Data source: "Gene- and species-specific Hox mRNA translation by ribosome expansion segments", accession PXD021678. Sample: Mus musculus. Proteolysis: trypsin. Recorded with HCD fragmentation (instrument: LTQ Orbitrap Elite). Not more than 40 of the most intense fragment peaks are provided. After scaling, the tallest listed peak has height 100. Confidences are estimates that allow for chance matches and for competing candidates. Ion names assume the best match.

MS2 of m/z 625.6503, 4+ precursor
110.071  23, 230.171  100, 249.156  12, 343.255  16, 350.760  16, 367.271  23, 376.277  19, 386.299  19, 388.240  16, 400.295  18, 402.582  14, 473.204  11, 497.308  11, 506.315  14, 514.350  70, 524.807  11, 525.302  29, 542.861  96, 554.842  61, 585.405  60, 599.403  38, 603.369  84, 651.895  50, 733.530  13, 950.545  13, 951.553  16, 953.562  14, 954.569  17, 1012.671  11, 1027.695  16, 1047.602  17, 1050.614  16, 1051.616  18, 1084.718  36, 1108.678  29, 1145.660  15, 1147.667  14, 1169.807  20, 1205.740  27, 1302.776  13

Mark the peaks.
376.277 [y1], 733.530 [y2], 367.271 [y2++], 506.315 [y4++], 1108.678 [y5], 554.842 [y5++], 1205.740 [y6], 603.369 [y6++], 402.582 [y6+++], 1302.776 [y7], 651.895 [y7++], 343.255 [b1], 350.760 [b2++], 400.295 [b3++], 1027.695 [b5], 514.350 [b5++], 1084.718 [b6], 542.861 [b6++], 599.403 [b7++], 497.308 [y4-H2O++], 473.204 [PPYD internal], 230.171 [tag ion]

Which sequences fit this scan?
[+229.1629]-LK[+229.1629]VLDGIPPPYDK[+229.1629]K[+229.1629]
Probability correct: 99%

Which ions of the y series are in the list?
y1, y2, y4, y5, y6 and y7.

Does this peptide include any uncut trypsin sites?
Yes; the enzyme missed 2, after K2 and K13.

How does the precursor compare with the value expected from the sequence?
With a calculated m/z of 625.6485, the error comes to +2.9 ppm.